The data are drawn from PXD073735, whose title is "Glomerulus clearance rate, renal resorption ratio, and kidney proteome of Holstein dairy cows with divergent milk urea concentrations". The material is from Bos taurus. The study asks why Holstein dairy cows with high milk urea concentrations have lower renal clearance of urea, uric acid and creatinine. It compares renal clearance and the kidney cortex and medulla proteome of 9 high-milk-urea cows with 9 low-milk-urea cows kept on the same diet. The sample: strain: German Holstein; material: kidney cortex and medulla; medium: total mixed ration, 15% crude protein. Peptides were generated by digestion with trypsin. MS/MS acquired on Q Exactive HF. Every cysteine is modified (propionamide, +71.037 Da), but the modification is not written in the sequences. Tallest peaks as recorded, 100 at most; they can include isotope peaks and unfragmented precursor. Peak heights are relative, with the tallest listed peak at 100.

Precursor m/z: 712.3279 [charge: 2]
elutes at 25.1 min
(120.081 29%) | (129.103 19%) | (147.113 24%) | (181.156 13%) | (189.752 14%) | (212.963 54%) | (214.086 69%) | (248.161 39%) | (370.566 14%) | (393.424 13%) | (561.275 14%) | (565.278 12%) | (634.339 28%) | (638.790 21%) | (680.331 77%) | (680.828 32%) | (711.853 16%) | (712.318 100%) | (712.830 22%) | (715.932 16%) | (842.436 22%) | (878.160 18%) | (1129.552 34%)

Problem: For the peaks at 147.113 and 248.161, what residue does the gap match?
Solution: The interval measures 101.048 and matches threonine (T), residue mass 101.048.

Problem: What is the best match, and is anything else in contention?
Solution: FM[Oxidation]GTEAHGESITK
Estimated confidence: 99%
Not ruled out: none close

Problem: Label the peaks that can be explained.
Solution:
120.081 → imm. F
129.103 → y(1)-H2O
147.113 → y(1)
248.161 → y(2)
565.278 → y(11)++
634.339 → y(6)
638.790 → y(12)++
680.331 → precursor-CH4SO++
680.828 → precursor-CH4SO++ isotope
842.436 → y(8)
1129.552 → y(11)